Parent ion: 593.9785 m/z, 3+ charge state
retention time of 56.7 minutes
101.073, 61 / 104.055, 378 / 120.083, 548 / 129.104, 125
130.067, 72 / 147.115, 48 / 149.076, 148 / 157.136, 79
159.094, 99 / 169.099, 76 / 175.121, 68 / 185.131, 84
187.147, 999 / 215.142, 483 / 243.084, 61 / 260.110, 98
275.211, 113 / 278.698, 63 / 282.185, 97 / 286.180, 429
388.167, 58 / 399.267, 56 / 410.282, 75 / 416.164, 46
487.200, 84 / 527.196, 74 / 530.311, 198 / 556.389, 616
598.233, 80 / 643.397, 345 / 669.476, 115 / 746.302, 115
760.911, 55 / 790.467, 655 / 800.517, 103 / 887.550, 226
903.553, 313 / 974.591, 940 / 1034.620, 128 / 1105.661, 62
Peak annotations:
556.389  y5
120.083  imm F
104.055  imm M
887.550  y8
1034.620  y9
129.104  y1-H2O
746.302  b7
669.476  y6
275.211  y2
800.517  y7
159.094  imm W
260.110  b2
282.185  internal IPA
410.282  internal PAIK
278.698  y5^2
1105.661  y10
243.084  b2-NH3
101.073  imm Q
760.911  y14^2
147.115  y1
416.164  internal N(+0.98)GGW
Assignment: MQN(+0.98)GGWAFSMIPAIKK
Posterior probability: 95%
Modified residues: deamidation on N3
Explained intensity: 38%
Order not fixed by the main ion series: M1-Q2, N3-W6, P12-I14

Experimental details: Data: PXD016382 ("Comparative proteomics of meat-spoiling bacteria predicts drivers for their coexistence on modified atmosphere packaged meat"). The sample: material: bacterial cells; medium: meat simulation medium; time: exponential growth phase. For digestion, trypsin was used. Tandem mass spectra were obtained on Q Exactive HF-X by means of HCD fragmentation.